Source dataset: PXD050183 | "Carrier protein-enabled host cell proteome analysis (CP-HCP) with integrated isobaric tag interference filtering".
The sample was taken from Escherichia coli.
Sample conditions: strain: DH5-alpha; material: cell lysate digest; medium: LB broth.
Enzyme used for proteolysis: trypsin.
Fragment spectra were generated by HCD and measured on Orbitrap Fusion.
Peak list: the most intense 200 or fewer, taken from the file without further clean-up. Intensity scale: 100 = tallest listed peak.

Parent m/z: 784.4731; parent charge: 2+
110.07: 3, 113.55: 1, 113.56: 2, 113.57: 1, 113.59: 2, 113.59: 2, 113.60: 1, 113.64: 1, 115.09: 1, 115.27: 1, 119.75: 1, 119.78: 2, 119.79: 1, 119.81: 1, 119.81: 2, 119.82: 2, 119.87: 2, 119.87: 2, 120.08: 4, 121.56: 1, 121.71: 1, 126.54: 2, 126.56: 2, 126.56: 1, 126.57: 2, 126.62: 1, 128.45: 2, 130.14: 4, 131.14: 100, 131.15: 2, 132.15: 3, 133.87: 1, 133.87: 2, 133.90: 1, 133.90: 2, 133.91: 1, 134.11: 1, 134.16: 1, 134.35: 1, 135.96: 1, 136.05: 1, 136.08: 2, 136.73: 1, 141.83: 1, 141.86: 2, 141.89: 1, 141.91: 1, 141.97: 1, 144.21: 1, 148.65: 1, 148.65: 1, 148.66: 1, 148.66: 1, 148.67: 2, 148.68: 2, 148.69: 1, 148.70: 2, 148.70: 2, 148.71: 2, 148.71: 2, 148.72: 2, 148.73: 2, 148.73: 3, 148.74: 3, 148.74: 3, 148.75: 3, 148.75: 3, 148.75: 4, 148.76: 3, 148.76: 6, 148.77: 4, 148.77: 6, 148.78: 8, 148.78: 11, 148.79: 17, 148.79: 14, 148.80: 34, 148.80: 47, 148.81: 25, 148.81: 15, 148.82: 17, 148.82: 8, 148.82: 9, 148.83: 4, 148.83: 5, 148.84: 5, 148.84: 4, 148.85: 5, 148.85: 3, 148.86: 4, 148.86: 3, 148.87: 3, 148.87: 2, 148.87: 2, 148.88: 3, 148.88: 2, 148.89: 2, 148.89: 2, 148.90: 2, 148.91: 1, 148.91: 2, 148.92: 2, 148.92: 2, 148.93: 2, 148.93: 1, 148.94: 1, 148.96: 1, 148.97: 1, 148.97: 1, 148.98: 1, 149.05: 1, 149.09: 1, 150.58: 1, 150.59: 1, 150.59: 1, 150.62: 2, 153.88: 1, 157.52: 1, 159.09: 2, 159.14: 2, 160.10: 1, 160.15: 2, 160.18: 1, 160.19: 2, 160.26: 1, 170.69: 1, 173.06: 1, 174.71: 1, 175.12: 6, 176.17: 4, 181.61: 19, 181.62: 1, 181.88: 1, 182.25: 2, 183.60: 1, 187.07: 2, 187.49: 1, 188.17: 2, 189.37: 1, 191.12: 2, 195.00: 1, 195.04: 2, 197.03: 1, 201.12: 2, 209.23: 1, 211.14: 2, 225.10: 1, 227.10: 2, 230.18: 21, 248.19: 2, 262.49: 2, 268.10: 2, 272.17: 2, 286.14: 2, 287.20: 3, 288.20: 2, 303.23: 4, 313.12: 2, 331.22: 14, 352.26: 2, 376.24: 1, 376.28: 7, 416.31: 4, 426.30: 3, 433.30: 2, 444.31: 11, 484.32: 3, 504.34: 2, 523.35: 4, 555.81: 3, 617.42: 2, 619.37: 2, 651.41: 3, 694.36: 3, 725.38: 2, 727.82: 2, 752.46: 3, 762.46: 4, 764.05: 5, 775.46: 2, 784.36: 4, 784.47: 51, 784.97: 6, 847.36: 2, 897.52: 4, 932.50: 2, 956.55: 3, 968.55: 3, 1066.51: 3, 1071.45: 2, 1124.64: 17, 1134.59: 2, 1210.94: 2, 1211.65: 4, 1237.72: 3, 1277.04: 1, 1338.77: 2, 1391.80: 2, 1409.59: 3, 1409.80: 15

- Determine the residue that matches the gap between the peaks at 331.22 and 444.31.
  The two peaks differ by 113.09; this matches leucine or isoleucine (L/I), residue mass 113.08.

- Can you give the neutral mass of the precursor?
  It comes to 1566.932 Da, via (m/z − 1.00728) × 2.

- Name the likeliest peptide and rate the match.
  (tmt)-TLPAGFTQFK(tmt) (99%)

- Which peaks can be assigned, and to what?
  120.08 (imm(F)) | 130.14 (reporter ion) | 131.14 (reporter ion) | 131.15 (reporter ion) | 132.15 (reporter ion isotope) | 303.23 (a1) | 331.22 (b1) | 376.28 (y1) | 416.31 (a2) | 426.30 (b2-H2O) | 444.31 (b2) | 523.35 (y2) | 619.37 (y9++) | 651.41 (y3) | 752.46 (y4) | 775.46 (p-H2O++) | 784.47 (p++) | 784.97 (p++ isotope) | 956.55 (y6) | 1124.64 (y8) | 1237.72 (y9)

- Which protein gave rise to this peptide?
  Probable L,D-transpeptidase YnhG (ynhG, P76193), residues 269 to 278.